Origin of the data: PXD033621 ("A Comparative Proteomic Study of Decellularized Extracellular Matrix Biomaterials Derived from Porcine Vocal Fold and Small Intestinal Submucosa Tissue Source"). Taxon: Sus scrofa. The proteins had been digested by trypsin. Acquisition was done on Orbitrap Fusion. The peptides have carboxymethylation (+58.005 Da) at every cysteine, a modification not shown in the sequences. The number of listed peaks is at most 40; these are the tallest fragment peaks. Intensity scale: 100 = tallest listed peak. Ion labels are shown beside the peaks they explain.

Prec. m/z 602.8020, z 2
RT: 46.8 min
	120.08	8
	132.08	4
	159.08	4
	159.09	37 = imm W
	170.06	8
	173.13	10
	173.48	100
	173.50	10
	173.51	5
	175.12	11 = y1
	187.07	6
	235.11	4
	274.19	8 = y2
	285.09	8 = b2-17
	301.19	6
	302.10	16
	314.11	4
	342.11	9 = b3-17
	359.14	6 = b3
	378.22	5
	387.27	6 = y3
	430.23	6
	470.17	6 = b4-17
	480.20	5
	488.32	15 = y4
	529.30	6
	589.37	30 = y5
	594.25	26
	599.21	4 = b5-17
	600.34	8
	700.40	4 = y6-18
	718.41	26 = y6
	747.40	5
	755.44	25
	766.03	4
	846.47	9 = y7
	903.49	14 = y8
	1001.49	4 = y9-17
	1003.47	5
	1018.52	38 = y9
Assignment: WN(+0.98)GQETTLVR (0.99)
Calculated mass: 1203.5884 Da
Explained intensity: 46%
Cleavages seen: 9 of 9
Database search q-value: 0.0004
Stretches of unproven order: none